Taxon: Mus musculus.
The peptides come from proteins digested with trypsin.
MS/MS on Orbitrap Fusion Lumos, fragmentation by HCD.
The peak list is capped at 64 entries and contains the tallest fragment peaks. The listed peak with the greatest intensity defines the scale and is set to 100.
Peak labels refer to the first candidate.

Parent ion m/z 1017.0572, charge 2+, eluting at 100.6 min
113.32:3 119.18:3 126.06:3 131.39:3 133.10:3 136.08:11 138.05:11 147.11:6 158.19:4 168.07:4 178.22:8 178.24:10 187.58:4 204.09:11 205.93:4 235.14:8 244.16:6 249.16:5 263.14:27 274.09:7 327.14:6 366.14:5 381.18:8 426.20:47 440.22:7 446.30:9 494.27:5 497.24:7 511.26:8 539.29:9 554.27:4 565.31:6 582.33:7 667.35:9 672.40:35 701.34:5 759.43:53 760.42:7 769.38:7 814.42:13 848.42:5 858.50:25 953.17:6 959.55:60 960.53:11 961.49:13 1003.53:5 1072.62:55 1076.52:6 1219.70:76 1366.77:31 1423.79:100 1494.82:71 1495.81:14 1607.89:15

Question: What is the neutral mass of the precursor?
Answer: 2032.100 Da, the result of (m/z minus 1.00728) times 2.

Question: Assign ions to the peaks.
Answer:
147.11,y1
446.30,y4
672.40,y6
759.43,y7
858.50,y8
959.55,y9
1072.62,y10
1219.70,y11
1366.77,y12
1423.79,y13
1494.82,y14
1607.89,y15
263.14,b2
426.20,b3
539.29,b4
667.35,b6
814.42,b7
961.49,b8
235.14,a2
327.14,internal YY
440.22,internal YYI
136.08,imm Y

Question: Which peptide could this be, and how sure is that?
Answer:
1. VYYIAGFFLTVSPESVLK - 99%

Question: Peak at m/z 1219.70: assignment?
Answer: m/z 1219.70 is assigned as y11, that is, the last 11 residues (FLTVSPESVLK), charge 1+.

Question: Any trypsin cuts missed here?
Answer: No missed cleavages.

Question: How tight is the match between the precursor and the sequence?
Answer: From the calculated m/z, 1017.0533, an error of +3.8 ppm follows.